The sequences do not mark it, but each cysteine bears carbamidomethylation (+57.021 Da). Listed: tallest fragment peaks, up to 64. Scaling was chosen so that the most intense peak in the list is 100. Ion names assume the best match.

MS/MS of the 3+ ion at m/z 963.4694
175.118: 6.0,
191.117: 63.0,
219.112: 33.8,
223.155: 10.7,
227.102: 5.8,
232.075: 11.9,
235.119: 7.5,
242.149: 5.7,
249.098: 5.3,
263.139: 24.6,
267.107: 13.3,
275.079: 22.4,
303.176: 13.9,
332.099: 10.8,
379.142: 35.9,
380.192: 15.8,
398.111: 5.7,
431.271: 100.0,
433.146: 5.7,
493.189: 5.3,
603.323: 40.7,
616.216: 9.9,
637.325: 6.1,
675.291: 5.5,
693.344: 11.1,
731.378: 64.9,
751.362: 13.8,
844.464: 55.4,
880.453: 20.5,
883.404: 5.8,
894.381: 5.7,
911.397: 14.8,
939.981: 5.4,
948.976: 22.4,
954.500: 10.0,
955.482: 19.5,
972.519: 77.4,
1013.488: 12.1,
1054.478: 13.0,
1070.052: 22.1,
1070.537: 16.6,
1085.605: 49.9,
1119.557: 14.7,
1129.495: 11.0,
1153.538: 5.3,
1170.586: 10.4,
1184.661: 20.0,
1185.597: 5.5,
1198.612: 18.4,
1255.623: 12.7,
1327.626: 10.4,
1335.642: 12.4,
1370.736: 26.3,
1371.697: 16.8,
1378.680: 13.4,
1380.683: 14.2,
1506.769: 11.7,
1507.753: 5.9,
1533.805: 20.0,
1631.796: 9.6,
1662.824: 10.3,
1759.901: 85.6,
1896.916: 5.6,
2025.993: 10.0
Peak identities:
431.271 y3 +QRK
603.323 y5 +GD
731.378 y6 +Q
844.464 y7 +L
972.519 y8 +Q
1085.605 y9 +I
1184.661 y10 +V
1370.736 y12 +GE
1533.805 y13 +Y
1662.824 y14 +E
1759.901 y15 +P
880.453 y15^2
948.976 y16^2 +H
2025.993 y17 +E
1013.488 y17^2
1070.052 y18^2 +I
1119.557 y19^2 +V
1198.612 y21^2 +GT
1255.623 y22^2 +N
1335.642 y23^2 +C
219.112 b2 +FA
379.142 b3 +C
493.189 b4 +N
1129.495 b10
954.500 y8-H2O
955.482 y8-NH3
939.981 y16-H2O^2
191.117 a2
227.102 int. PE
232.075 int. AC
235.119 int. HP
242.149 int. IQ
249.098 int. EH-H2O
267.107 int. EH
275.079 int. CN
332.099 int. CNG
380.192 int. IEH
433.146 int. CNGT
Interpretation: FACNGTVIEHPEYGEVIQLQGDQRK
Conf.: near certain
Also possible: nothing close
Modified residues: only the fixed ones; Formula: C125H194N36O41S; Error: -2.0 ppm; Matched intensity: 78%; Backbone bonds with an ion: 18 of 24; Neutral mass: 2887.386 Da; Residues whose order the peaks leave open: F1-A2, G5-T6, G14-E15, G21-D22, Q23-K25

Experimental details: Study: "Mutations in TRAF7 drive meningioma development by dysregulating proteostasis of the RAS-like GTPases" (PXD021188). Species of origin: Homo sapiens. Recorded for this sample: material: primary meningeal cells; extract: tryptic digest, total proteome. The sample was digested using trypsin. MS instrument: Q Exactive HF.